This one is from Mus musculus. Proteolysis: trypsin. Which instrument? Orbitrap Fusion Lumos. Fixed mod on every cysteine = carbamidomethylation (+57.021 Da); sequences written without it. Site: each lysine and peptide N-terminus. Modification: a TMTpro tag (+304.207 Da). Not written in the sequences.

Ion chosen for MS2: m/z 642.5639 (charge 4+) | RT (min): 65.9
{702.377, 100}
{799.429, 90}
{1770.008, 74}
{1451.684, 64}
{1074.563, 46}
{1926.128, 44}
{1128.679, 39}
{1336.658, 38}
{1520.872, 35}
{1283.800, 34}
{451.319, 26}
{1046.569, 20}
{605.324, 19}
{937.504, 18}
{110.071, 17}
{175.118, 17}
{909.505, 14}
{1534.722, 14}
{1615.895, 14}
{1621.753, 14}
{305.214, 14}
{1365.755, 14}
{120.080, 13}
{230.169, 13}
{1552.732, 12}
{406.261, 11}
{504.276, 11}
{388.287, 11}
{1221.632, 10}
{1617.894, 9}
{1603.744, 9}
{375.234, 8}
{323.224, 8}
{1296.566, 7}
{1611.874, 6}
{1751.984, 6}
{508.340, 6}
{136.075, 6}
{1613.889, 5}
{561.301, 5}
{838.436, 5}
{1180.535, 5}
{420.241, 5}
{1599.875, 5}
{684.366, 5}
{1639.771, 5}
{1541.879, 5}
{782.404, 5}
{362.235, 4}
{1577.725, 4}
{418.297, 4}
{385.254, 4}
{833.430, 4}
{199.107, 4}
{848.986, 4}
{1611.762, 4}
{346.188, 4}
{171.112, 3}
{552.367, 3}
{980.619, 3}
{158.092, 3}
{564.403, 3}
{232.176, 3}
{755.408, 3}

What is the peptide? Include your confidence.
{"N[Deamidated]RDFVHFDDTSEPPTETVR": "99%"}

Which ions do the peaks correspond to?
702.377 → y6
799.429 → y7
1451.684 → b9
1074.563 → b6
1336.658 → b8
1046.569 → a6
605.324 → y5
937.504 → b5
110.071 → imm H
175.118 → y1
909.505 → a5
1534.722 → b10-H2O
1621.753 → b11-H2O
305.214 → intact tag
120.080 → imm F
1552.732 → b10
504.276 → y4
1221.632 → b7
375.234 → y3
838.436 → b4
420.241 → b1
684.366 → y6-H2O
1639.771 → b11
782.404 → y7-NH3
199.107 → internal PT
1611.762 → a11
346.188 → b3^2
171.112 → internal PT-CO
158.092 → y1-NH3

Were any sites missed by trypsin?
1 missed, following R2.